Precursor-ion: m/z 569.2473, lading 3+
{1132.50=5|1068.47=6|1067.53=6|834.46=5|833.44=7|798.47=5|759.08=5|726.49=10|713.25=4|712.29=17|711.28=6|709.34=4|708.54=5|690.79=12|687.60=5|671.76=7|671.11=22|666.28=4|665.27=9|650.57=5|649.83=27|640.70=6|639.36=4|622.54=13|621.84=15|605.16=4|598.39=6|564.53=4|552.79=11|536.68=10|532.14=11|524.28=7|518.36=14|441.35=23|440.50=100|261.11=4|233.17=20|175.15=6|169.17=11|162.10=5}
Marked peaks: y1 +R (175.15), y4 +AYD (524.28), y5 +D (639.36), y6 +S (726.49), y13++ (759.08), b4 (518.36), b5 +F (665.27), b7 +PA (833.44), b9 +M[Oxidation]S (1067.53), a1 (162.10), b5 isotope (666.28)
Candidate sequences:
  [Acetyl]-FGDRFPAM[Oxidation]SDAYDR (good, 85%)
Mods: acetylation on the N-terminus and oxidation on M8 | Molecular formula: C74H104N20O25S | Precursor mass error: -0.1 ppm | Intensity explained: 17% | Protein's organism: Homo sapiens | Neutral mass: 1704.720 Da

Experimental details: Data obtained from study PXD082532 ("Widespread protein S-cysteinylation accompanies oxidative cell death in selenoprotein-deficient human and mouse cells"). Species in the dataset: Homo sapiens and Mus musculus. The study asks whether disrupting selenocysteine metabolism upstream of GPX4 drives oxidative cell death, measuring protein S-cysteinylation. PSTK-knockout human HT-1080 cells and Txnrd1-knockout mouse Pfa1 cells were treated with or without buthionine sulfoximine to deplete glutathione, in the presence of liproxstatin-1, and cysteinylated, NEM-capped and unmodified cysteines were quantified in the same run. The sample: extract: in-gel tryptic digest. The protease here was trypsin. Spectra from Orbitrap Fusion Lumos, fragmentation method HCD. Expect fragment mass errors of up to 0.5 m/z.